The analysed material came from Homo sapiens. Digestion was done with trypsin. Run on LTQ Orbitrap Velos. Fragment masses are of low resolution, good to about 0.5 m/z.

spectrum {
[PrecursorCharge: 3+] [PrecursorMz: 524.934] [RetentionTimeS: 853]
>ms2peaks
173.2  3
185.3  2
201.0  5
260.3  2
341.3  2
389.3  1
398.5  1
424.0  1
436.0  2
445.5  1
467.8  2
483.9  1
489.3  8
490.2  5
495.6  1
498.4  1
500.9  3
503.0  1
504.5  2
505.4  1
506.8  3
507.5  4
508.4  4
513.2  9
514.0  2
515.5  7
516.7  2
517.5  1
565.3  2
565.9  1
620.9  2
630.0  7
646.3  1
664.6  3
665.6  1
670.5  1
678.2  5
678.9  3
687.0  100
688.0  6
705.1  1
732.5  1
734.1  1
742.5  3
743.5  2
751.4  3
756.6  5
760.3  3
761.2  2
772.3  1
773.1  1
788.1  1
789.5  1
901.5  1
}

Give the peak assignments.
[(760.3, "y6"), (630.0, "y10++"), (687.0, "y11++ +N"), (751.4, "y12++ +E"), (201.0, "b2 +AE"), (173.2, "a2"), (761.2, "y6 isotope")]

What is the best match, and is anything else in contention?
AENEKIQNEQLEK
How sure: confident, 99%
Other contenders: none in contention